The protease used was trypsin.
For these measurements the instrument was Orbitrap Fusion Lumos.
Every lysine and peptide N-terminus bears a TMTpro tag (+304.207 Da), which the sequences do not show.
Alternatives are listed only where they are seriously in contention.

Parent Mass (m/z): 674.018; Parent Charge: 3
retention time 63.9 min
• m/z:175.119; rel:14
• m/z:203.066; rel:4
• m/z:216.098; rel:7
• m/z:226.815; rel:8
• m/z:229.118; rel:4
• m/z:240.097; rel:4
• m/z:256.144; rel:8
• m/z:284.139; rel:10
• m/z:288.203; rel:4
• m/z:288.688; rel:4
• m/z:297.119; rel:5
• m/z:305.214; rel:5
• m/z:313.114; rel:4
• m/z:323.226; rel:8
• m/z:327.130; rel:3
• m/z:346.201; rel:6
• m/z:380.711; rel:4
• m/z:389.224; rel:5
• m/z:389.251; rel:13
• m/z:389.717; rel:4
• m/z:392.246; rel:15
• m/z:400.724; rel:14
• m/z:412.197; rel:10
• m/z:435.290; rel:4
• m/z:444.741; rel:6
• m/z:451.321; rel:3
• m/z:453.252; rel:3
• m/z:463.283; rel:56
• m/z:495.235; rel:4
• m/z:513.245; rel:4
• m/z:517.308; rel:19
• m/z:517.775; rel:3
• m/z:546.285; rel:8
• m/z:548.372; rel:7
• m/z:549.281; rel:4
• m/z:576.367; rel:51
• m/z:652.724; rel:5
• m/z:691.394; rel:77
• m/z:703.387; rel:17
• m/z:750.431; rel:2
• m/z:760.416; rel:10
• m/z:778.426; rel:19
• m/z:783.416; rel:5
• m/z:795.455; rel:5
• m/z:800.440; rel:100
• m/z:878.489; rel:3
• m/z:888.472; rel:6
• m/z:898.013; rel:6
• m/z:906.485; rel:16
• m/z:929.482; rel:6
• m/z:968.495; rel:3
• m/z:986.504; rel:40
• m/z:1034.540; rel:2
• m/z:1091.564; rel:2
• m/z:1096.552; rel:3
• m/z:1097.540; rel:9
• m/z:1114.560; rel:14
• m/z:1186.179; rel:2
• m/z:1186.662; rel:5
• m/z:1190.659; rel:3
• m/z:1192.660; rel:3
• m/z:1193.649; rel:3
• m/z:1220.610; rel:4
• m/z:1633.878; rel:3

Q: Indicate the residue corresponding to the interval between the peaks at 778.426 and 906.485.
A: A difference of 128.059 is observed; it matches glutamine (Q), residue mass 128.059.

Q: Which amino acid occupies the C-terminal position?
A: Arginine, R.

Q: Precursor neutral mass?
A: The calculation (m/z − 1.00728) × 3 returns 2019.032 Da.

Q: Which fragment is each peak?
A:
y1: 175.119
y2: 288.203
y3: 389.251
y4: 517.308
y5: 703.387
y6: 800.440
y6++: 400.724
y7: 929.482
y8: 986.504
y9: 1114.560
b1: 392.246
b2: 463.283
b3: 576.367
b4: 691.394
b5: 778.426
b6: 906.485
b7: 1034.540
b8: 1091.564
b9: 1220.610
y6-NH3: 783.416
y8-H2O: 968.495
y9-H2O: 1096.552
y9-NH3: 1097.540
b5-H2O: 760.416
b6-H2O: 888.472
a2: 435.290
a3: 548.372
a5: 750.431
a6: 878.489
internal-DS: 203.066
internal-SQ: 216.098
internal-LD: 229.118
internal-PW-CO: 256.144
internal-PW: 284.139
internal-PWQ: 412.197
internal-PWQT: 513.245
whole tag: 305.214

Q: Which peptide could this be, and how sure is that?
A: SALDSQQGEPWQTIR, very strong

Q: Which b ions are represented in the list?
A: b1, b2, b3, b4, b5, b6, b7, b8 and b9.